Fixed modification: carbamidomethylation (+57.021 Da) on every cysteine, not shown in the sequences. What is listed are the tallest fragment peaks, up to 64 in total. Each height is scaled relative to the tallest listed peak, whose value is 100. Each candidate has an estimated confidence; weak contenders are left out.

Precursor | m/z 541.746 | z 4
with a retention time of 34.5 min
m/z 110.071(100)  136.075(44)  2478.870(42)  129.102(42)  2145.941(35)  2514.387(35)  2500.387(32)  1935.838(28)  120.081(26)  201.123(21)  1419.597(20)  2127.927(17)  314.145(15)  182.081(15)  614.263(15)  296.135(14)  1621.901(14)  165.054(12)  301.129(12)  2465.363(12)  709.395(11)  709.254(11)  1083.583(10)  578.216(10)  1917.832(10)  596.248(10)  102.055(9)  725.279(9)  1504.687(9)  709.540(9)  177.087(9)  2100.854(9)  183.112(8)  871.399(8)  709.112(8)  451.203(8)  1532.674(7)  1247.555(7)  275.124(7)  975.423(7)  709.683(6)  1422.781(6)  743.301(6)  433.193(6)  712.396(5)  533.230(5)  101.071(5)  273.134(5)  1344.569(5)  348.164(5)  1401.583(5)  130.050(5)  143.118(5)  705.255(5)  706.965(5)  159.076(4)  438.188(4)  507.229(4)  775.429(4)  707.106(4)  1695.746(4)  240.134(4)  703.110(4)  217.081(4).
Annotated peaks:
- 177.087: y_2
- 314.145: y_3
- 451.203: y_4
- 614.263: y_5
- 871.399: y_8
- 1935.838: y_16
- 743.301: b_6
- 159.076: y_2-H2O
- 296.135: y_3-H2O
- 433.193: y_4-H2O
- 596.248: y_5-H2O
- 1917.832: y_16-H2O
- 348.164: b_3-H2O
- 578.216: b_5-H2O
- 725.279: b_6-H2O
- 975.423: b_8-H2O
- 1419.597: b_12-H2O
- 1532.674: b_13-H2O
- 1695.746: b_14-H2O
- 102.055: a_1
- 201.123: a_2
- 273.134: int. HY-CO
- 275.124: int. HH
- 301.129: int. HY
- 438.188: int. HYH
- 110.071: imm H
- 120.081: imm F
- 136.075: imm Y
Assignment: EVHDDFLHYHSGIYHHTG
Certainty: 0.90
Elemental formula: C98H130N28O29
Calculated monoisotopic mass: 2162.9559 Da
Matched intensity: 50%
Bond coverage: 7 of 17
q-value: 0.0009
Protein match: Dipeptidyl peptidase 1 (Ctsc, P97821)
Protein positions: 374-391
Taxon: Mus musculus
Measured neutral mass: 2162.955 Da
Residues whose order the peaks leave open: E1-V2, H3-F6, L7-H10, S11-I13, T17-G18

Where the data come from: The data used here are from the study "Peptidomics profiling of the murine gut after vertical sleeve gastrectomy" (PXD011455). The sample is from Mus musculus. Conditions of this sample: extract: 80% acetonitrile supernatant, HLB solid phase extraction, reduced and alkylated peptides. Proteolytic digestion was not part of the sample preparation. The data come from Q Exactive.